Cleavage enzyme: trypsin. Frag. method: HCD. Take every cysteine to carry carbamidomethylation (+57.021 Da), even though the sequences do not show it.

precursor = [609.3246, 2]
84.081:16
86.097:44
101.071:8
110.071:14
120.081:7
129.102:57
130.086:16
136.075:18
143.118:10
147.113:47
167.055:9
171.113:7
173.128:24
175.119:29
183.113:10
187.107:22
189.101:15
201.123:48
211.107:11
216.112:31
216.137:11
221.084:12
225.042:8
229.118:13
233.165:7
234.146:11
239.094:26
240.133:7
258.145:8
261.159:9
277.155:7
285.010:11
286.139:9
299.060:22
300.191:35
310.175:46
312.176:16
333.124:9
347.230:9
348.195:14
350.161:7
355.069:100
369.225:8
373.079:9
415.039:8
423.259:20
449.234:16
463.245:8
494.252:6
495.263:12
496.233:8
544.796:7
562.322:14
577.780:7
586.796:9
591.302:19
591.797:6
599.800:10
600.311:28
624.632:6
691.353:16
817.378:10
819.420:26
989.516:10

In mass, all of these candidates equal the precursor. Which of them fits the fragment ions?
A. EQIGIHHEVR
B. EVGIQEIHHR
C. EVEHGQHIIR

(B)
Ion matches (b and y): 2 for A, 11 for B and 5 for C.

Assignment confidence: very high
Matched peaks: 201.123 = a2; 86.097 = imm(L/I); 175.119 = y1; 600.311 = precursor-18^2; 819.420 = y6; 449.234 = y3; 312.176 = y2; 691.353 = y5; 110.071 = imm(H); 562.322 = y4; 229.118 = b2; 495.263 = y8^2; 211.107 = b2-18; 989.516 = y8; 286.139 = b3; 101.071 = imm(Q); 258.145 = a3; 544.796 = y9^2